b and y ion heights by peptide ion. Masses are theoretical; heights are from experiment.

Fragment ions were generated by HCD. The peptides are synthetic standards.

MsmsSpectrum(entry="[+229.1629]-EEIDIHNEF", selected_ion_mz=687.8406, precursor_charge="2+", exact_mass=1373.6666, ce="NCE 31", mzs=[716.366, 829.450, 540.780, 483.758, 605.301, 546.231, 966.509, 488.255, 601.339, 659.315, 359.213, 409.172], intensities=[100.00, 62.01, 27.00, 24.00, 20.00, 8.00, 7.00, 6.00, 5.00, 5.00, 3.00, 2.00], ann=["b4", "b5", "b7++", "b6++", "b8++", "y4", "b6", "b2", "b3", "y5", "b1", "y3"])

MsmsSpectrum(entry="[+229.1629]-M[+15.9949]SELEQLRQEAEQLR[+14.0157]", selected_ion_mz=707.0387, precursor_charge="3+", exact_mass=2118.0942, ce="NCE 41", mzs=[189.135, 559.320, 630.357, 642.855, 430.277, 871.955, 887.458, 828.439, 707.376, 759.400, 763.918, 593.280, 302.219, 706.364, 522.283, 578.825, 835.407, 377.206, 745.380, 845.419, 963.465, 464.238], intensities=[100.00, 77.00, 31.01, 27.00, 25.00, 25.00, 24.00, 23.00, 18.99, 17.00, 15.00, 11.00, 8.00, 8.00, 7.00, 6.00, 6.00, 5.00, 4.00, 4.00, 4.00, 3.00], ann=["y1", "y4", "y5", "y10++", "y3", "y14++", "y7", "y13++", "y11++", "y6", "y12++", "b3", "y2", "b4", "y8++", "y9++", "b5", "b1", "b10++", "b12++", "b6", "b2"])

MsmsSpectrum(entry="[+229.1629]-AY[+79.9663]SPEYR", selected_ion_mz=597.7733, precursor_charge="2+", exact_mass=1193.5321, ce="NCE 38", mzs=[338.182, 175.119, 857.364, 631.269, 301.207, 544.237, 564.278, 1020.428, 651.310, 894.339, 467.225, 728.322], intensities=[100.00, 43.99, 41.99, 30.00, 13.00, 12.00, 9.00, 9.00, 4.00, 3.00, 2.00, 2.00], ann=["y2", "y1", "b5", "b3", "b1", "b2", "y4", "b6", "y5", "y6", "y3", "b4"])

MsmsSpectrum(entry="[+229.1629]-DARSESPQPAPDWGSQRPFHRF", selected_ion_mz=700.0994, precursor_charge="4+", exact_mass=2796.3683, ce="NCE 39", mzs=[550.780, 659.334, 740.865, 703.367, 438.225, 634.825, 345.197, 849.418, 394.709, 599.307, 765.373, 286.671, 818.400, 486.751, 1100.553, 322.187, 416.234, 459.246, 537.783, 330.187, 606.315, 800.892, 875.442, 566.294, 716.847, 788.410, 826.070, 961.974, 780.384, 862.416, 1268.643, 352.187, 430.238, 494.267, 699.010, 905.932, 972.495, 1113.527, 510.585], intensities=[100.00, 87.99, 40.99, 37.01, 36.01, 36.01, 29.00, 24.00, 23.00, 22.00, 17.00, 12.00, 11.00, 10.00, 9.00, 8.00, 8.00, 8.00, 6.00, 5.00, 5.00, 5.00, 5.00, 4.00, 4.00, 4.00, 4.00, 4.00, 3.00, 3.00, 3.00, 2.00, 2.00, 2.00, 2.00, 2.00, 2.00, 2.00, 1.00], ann=["b8++", "y10++", "b12++", "y5", "b6++", "b10++", "b1", "y14++", "b5++", "b9++", "y12++", "b3++", "y21+++", "b7++", "b8", "y2", "b2", "y3", "y8++", "b4++", "y4", "y13++", "b6", "y9++", "y11++", "b5", "b20+++", "y16++", "b19+++", "b14++", "b10", "y5++", "y6++", "y7++", "b17+++", "b15++", "b7", "y19++", "y12+++"])

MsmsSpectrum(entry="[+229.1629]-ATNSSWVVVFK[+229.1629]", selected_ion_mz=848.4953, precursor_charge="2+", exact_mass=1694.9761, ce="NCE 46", mzs=[690.362, 301.207, 603.330, 876.441, 376.276, 516.298, 523.344, 402.255, 975.510, 622.413, 721.481, 1074.578, 820.549], intensities=[100.00, 72.02, 54.98, 54.00, 47.00, 46.00, 46.00, 34.01, 28.00, 24.00, 12.00, 6.00, 4.00], ann=["b5", "b1", "b4", "b6", "y1", "b3", "y2", "b2", "b7", "y3", "y4", "b8", "y5"])

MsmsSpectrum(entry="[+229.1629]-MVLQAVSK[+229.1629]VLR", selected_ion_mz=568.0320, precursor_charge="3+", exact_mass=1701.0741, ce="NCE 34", mzs=[288.203, 175.119, 764.488, 671.443, 361.211, 460.279, 573.363, 621.908, 658.412, 701.422, 416.284, 501.337], intensities=[100.00, 18.99, 7.00, 4.00, 3.00, 3.00, 3.00, 3.00, 3.00, 2.00, 1.00, 1.00], ann=["y2", "y1", "b10++", "y10++", "b1", "b2", "b3", "y9++", "b8++", "b4", "y5++", "y7++"])